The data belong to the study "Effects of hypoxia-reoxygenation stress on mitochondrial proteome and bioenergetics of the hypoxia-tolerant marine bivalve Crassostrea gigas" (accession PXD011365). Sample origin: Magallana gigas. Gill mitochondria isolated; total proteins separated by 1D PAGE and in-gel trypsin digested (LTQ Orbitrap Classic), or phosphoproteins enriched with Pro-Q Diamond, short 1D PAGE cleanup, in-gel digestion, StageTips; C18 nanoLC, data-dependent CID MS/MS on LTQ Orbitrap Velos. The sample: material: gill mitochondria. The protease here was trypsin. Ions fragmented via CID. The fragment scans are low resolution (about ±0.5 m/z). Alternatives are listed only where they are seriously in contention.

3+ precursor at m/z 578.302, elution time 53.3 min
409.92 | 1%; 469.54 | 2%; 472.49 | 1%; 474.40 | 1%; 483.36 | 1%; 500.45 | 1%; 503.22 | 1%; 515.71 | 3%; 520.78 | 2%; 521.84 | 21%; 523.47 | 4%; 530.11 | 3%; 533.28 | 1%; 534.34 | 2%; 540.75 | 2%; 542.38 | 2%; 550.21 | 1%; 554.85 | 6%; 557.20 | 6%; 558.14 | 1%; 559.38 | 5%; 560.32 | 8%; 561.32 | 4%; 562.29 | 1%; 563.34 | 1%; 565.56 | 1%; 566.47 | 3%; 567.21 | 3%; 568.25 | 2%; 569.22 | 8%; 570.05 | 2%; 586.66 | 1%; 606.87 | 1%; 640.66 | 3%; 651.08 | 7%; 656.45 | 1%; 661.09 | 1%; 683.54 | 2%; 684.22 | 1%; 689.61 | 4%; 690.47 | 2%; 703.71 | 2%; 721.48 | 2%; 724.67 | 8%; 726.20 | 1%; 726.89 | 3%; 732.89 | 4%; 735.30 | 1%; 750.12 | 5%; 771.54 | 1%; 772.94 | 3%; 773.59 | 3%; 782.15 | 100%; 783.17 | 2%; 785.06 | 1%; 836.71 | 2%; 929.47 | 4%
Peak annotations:
651.08 → y12++
724.67 → y13++
782.15 → y14++
521.84 → y14+++
Sequence: AVDM(ox)ELDATAILGNKR, 0.98
Chemical formula: C72H125N21O26S
Calculated mass: 1731.8825 Da
Backbone bonds with an ion: 3 of 15
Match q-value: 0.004
Source protein: Peroxiredoxin-5 (CGI_10027917, K1R7F8)
Protein positions: 107-122
Organism: Magallana gigas
Neutral mass: 1731.884 Da